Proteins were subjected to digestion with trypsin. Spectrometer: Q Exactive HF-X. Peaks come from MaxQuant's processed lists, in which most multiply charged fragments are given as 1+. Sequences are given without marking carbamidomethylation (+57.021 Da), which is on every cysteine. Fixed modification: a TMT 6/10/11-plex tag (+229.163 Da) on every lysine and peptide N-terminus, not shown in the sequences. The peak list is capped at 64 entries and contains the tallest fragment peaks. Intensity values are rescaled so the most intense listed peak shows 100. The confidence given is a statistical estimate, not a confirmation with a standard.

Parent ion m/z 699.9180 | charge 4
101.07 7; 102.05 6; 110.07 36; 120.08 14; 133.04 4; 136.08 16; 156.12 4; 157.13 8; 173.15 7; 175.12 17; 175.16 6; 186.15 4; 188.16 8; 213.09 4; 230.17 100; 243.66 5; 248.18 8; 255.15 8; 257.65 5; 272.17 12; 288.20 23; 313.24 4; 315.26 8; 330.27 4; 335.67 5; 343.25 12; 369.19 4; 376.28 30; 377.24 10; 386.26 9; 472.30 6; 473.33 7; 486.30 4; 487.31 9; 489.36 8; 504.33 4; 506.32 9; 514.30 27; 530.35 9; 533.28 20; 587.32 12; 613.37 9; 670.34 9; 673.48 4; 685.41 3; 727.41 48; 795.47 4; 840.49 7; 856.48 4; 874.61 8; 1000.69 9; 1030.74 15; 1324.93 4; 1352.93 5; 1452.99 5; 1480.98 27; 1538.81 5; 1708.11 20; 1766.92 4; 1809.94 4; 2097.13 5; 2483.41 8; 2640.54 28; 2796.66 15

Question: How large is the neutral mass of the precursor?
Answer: Evaluating 4 × (m/z − 1.00728) gives 2795.643 Da.

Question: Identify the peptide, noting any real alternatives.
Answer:
#1 LEDTYTNKDLDKALLK (confident)

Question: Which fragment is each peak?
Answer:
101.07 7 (none); 102.05 6 (immonium E); 110.07 36 (none); 120.08 14 (none); 133.04 4 (none); 136.08 16 (immonium Y); 156.12 4 (none); 157.13 8 (none); 173.15 7 (none); 175.12 17 (none); 175.16 6 (none); 186.15 4 (none); 188.16 8 (none); 213.09 4 (none); 230.17 100 (cleaved tag); 243.66 5 (none); 248.18 8 (none); 255.15 8 (none); 257.65 5 (none); 272.17 12 (none); 288.20 23 (none); 313.24 4 (none); 315.26 8 (a1); 330.27 4 (none); 335.67 5 (none); 343.25 12 (b1); 369.19 4 (none); 376.28 30 (y1); 377.24 10 (none); 386.26 9 (none); 472.30 6 (b2); 473.33 7 (none); 486.30 4 (none); 487.31 9 (none); 489.36 8 (y2); 504.33 4 (none); 506.32 9 (none); 514.30 27 (none); 530.35 9 (none); 533.28 20 (none); 587.32 12 (b3); 613.37 9 (none); 670.34 9 (none); 673.48 4 (y4); 685.41 3 (none); 727.41 48 (none); 795.47 4 (none); 840.49 7 (none); 856.48 4 (none); 874.61 8 (none); 1000.69 9 (none); 1030.74 15 (y5); 1324.93 4 (none); 1352.93 5 (none); 1452.99 5 (none); 1480.98 27 (none); 1538.81 5 (b9); 1708.11 20 (none); 1766.92 4 (b11); 1809.94 4 (none); 2097.13 5 (none); 2483.41 8 (none); 2640.54 28 (none); 2796.66 15 (prec)